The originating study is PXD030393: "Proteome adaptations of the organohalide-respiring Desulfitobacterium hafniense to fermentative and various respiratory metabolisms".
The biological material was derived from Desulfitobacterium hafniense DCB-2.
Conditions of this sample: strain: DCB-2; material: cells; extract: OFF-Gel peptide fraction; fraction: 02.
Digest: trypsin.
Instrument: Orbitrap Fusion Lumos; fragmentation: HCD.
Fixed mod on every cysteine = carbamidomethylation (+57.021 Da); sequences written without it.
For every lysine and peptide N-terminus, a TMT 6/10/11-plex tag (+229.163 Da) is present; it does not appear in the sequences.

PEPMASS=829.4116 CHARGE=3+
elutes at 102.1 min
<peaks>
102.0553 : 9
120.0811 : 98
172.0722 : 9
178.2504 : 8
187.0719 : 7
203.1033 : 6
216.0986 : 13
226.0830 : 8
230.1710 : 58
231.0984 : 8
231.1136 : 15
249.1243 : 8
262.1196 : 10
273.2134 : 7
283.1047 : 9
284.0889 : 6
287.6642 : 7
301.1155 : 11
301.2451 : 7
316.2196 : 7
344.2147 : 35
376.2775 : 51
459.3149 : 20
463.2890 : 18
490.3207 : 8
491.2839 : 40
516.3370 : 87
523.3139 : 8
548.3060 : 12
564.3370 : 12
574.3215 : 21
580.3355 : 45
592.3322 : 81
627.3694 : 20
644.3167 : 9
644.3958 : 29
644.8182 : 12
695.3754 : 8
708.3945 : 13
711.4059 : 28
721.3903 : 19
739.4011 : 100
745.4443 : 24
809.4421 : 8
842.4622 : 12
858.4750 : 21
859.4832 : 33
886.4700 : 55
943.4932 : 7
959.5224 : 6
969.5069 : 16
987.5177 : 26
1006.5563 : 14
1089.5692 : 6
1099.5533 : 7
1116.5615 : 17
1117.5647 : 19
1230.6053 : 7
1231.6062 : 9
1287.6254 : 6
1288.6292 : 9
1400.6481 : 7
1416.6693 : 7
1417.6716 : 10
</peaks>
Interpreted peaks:
102.0553  immonium E
120.0811  immonium F
172.0722  int(NG)
187.0719  int(GE)
203.1033  int(TE-CO)
216.0986  int(NT)
230.1710  intact tag
231.0984  int(TE)
231.1136  int(FT-H2O)
249.1243  int(FT)
262.1196  int(FN)
283.1047  int(ENG-H2O)
301.1155  int(ENG)
316.2196  a1
344.2147  b1
376.2775  y1
459.3149  y2-CH4SO
463.2890  a2
491.2839  b2
516.3370  y3-CH4SO
523.3139  y2
564.3370  a3
574.3215  b3-H2O
580.3355  y3
592.3322  b3
644.3958  y4-CH4SO
708.3945  y4
711.4059  a4
721.3903  b4-H2O
739.4011  b4
745.4443  y5-CH4SO
809.4421  y5
858.4750  a5
859.4832  y6-CH4SO
886.4700  b5
959.5224  a6
969.5069  b6-H2O
987.5177  b6
1006.5563  y7-CH4SO
1116.5615  b7
1117.5647  b7 iso1
1230.6053  b8
1231.6062  b8 iso1
1287.6254  b9
1416.6693  b10
1417.6716  b10 iso1
Putative peptide: NFTFFTENGEFNTQGM[+15.9949]K
Certainty: high, 99%
Elemental formula: C106[13C]8H166N24[15N]2O34S
Calculated monoisotopic mass: 2485.1990 Da
Mass error: +5.6 ppm
Bond coverage: 15 of 16
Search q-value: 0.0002
Protein match: Aminotransferase class I and II (Dhaf_2948, B8FYP8)
Location: 164-180
Taxon: Desulfitobacterium hafniense
Residues whose order the peaks leave open: F11-N12